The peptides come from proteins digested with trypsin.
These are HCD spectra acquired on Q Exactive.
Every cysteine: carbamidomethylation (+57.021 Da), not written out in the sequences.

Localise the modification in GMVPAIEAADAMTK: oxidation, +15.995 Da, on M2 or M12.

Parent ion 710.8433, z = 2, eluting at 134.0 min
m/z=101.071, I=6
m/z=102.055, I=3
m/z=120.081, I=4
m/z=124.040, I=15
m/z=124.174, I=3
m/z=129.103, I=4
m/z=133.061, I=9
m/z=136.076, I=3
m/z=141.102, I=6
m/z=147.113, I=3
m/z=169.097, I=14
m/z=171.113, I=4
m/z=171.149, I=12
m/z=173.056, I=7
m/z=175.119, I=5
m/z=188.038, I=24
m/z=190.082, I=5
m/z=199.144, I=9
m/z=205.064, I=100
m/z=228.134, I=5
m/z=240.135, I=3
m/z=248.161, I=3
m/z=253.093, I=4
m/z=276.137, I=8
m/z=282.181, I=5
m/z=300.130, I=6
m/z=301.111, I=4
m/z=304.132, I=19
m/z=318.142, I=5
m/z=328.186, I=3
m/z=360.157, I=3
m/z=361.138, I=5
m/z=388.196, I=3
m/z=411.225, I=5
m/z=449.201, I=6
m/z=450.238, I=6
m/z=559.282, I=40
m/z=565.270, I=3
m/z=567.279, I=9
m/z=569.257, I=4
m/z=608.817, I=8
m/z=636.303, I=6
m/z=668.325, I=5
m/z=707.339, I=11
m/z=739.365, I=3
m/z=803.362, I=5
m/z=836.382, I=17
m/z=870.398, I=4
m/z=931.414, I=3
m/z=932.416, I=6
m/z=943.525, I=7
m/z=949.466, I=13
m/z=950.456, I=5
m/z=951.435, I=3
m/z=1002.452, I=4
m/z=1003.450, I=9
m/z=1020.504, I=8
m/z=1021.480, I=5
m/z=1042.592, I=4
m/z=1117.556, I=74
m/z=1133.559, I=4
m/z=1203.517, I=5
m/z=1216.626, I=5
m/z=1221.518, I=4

Looking at b2 at 205.064, y11^2 at 559.282 and y11 at 1117.556, the match is with M2, not with M12. It sits on M2: GM(ox)VPAIEAADAMTK.

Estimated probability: 0.99
Interpreted peaks:
147.11	y1
248.16	y2
450.24	y4
565.27	y5
636.30	y6
707.34	y7
836.38	y8
949.47	y9
1020.50	y10
1117.56	y11
559.28	y11^2
1216.63	y12
608.82	y12^2
205.06	b2
304.13	b3
129.10	y1-H2O
240.14	b3-CH4SO
276.14	a3
141.10	internal PA-CO
169.10	internal PA
282.18	internal PAI
411.23	internal PAIE
102.06	imm(E)